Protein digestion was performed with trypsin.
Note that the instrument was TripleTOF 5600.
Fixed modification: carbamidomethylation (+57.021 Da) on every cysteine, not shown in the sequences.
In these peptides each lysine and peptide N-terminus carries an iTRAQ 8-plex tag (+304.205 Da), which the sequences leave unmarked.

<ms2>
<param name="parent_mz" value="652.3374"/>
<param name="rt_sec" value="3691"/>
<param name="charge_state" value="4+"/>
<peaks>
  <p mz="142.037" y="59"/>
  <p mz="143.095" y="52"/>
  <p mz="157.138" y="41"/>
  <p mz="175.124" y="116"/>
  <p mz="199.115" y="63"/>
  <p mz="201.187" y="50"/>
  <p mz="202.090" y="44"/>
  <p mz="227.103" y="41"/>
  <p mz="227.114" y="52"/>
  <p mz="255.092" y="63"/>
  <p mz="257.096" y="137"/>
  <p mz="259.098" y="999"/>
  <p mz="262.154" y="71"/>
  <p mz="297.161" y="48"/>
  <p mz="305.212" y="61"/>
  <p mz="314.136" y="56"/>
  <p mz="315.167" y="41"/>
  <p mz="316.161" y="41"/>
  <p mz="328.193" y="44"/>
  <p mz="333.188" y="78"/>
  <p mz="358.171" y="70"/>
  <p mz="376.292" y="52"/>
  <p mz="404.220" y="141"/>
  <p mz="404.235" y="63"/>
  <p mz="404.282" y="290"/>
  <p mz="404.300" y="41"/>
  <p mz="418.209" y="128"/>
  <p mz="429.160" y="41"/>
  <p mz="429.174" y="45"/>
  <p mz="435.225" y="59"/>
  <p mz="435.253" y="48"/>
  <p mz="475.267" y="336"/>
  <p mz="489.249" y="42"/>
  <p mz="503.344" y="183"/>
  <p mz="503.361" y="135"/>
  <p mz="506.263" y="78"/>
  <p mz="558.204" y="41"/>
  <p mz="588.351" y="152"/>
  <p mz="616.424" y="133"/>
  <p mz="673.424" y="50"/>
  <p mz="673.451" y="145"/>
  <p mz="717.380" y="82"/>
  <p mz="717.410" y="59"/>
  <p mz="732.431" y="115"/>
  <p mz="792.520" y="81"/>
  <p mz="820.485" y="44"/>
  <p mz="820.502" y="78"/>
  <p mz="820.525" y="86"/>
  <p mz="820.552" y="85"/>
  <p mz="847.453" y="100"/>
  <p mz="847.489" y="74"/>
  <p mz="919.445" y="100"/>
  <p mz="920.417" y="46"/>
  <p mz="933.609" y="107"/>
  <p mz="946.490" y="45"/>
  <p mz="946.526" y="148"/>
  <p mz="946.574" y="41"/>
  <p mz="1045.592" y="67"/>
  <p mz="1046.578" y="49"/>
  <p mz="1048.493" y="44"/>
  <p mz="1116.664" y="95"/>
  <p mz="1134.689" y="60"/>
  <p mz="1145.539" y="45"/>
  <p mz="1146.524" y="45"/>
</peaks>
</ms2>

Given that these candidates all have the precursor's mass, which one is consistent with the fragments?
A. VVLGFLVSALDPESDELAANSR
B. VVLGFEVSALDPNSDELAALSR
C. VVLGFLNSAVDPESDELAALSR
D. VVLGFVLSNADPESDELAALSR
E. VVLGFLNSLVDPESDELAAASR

Chosen: E (VVLGFLNSLVDPESDELAAASR). Looking at matched b and y ions, we get 7 for A, 6 for B, 8 for C, 6 for D and 16 for E.

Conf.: 0.99
Peak assignments: 475.27 [y5]; 404.28 [b1]; 503.34 [b2]; 588.35 [y6]; 673.45 [b4]; 404.22 [y4]; 616.42 [b3]; 933.61 [b6]; 919.45 [y9]; 1116.66 [b8-H2O]; 820.53 [b5]; 717.38 [y7]; 333.19 [y3]; 262.15 [y2]; 305.21 [tag ion]; 1134.69 [b8]; 314.14 [int PES]; 376.29 [a1]; 1145.54 [y11]; 1048.49 [y10]; 429.16 [int DPES]; 315.17 [int LNS]; 558.20 [int PESDE]; 316.16 [y3-NH3]